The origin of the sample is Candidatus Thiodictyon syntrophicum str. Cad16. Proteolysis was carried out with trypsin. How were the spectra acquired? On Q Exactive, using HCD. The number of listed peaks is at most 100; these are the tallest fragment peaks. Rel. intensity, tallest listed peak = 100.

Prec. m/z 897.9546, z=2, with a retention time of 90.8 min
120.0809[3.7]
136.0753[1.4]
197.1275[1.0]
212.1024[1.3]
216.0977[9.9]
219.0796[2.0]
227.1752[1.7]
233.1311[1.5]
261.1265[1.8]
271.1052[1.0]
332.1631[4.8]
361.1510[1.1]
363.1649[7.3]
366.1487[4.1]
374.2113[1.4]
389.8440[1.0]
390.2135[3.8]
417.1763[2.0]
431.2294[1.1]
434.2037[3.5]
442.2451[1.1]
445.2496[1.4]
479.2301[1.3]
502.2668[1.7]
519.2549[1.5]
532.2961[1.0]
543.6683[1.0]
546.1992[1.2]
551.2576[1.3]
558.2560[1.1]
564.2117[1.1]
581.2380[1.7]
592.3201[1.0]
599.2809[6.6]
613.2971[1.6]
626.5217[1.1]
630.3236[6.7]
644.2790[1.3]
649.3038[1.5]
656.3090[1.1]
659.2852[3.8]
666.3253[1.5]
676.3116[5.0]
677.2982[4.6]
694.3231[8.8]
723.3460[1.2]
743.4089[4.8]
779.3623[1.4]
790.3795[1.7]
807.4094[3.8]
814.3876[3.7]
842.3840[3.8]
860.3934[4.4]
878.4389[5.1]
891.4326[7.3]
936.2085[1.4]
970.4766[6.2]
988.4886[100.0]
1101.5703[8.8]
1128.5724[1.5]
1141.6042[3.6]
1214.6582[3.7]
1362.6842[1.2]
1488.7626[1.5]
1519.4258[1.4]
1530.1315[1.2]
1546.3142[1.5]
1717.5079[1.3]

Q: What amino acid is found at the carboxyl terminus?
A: That is lysine (K).

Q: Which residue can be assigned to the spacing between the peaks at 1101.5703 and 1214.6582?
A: The gap is 113.0879, which matches leucine or isoleucine (L/I), residue mass 113.0841.

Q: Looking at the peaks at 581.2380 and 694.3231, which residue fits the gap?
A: It works out to 113.0851, which fits leucine or isoleucine (L/I) (residue mass 113.0841).

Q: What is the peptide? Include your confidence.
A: TNFAM[+15.9949]LIPPAGFEGWK, fairly high

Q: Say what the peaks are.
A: 120.0809 = imm(F) | 216.0977 = b2 | 219.0796 = int AM[+15.9949] | 227.1752 = int LI | 233.1311 = int M[+15.9949]L-CO | 261.1265 = int M[+15.9949]L | 332.1631 = int AM[+15.9949]L | 363.1649 = b3 | 366.1487 = int FAM[+15.9949] | 374.2113 = int M[+15.9949]LI | 390.2135 = y3 | 417.1763 = b4-NH3 | 434.2037 = b4 | 445.2496 = int AM[+15.9949]LI | 479.2301 = int FAM[+15.9949]L | 519.2549 = y4 | 564.2117 = b5-NH3 | 581.2380 = b5 | 599.2809 = int PPAGFE | 630.3236 = b6-CH4SO | 649.3038 = y5-NH3 | 666.3253 = y5 | 676.3116 = b6-H2O | 677.2982 = b6-NH3 | 694.3231 = b6 | 723.3460 = y6 | 743.4089 = b7-CH4SO | 790.3795 = b7-NH3 | 807.4094 = b7 | 891.4326 = y8 | 970.4766 = y9-H2O | 988.4886 = y9 | 1101.5703 = y10 | 1214.6582 = y11

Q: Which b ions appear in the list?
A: b2, b3, b4, b5, b6 and b7.

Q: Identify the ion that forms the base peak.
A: m/z 988.4886 is labelled y9, which refers to the last 9 residues (PPAGFEGWK), charge 1+.

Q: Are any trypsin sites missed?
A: Zero.

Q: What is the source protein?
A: Phosphoenolpyruvate carboxykinase [GTP] (pckG, A0A2K8UD43), residues 276 to 291.